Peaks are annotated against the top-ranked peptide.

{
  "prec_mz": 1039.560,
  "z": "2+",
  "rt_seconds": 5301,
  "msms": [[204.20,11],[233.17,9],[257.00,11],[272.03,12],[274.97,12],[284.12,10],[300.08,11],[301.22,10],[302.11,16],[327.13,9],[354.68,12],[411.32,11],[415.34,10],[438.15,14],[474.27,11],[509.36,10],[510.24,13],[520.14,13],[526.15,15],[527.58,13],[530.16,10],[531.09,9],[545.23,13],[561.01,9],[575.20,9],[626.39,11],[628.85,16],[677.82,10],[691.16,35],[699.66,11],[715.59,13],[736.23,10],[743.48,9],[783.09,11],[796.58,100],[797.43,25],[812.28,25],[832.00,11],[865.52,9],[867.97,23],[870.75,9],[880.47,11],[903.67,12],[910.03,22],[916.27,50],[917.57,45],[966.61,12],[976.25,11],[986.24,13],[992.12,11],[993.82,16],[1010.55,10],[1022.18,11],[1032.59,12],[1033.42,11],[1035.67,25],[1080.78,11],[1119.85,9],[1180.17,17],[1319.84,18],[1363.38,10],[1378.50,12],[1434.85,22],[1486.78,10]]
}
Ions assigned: {"y7": 699.66, "y8 +P": 796.58, "y13": 1319.84, "y14 +D": 1434.85, "y18(2+)": 910.03, "b5": 474.27, "b7-H2O": 626.39, "b6 or y5": 545.23, "y8 iso1": 797.43}
Candidate peptides:
  TASLTAVDPEALLPPGDAALR 0.90
PTMs: none | Calculated monoisotopic mass: 2077.1055 Da | Intensity explained: 23% | Bonds covered: 6 of 20 | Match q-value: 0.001 | Taxon: Methylorubrum extorquens

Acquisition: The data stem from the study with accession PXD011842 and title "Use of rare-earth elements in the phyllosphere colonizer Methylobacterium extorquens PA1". Species of origin: Methylorubrum extorquens PA1. Peptides were produced with trypsin as the protease. Instrument: Orbitrap Fusion; fragmentation: HCD. Fragment masses are of low resolution, good to about 0.5 m/z.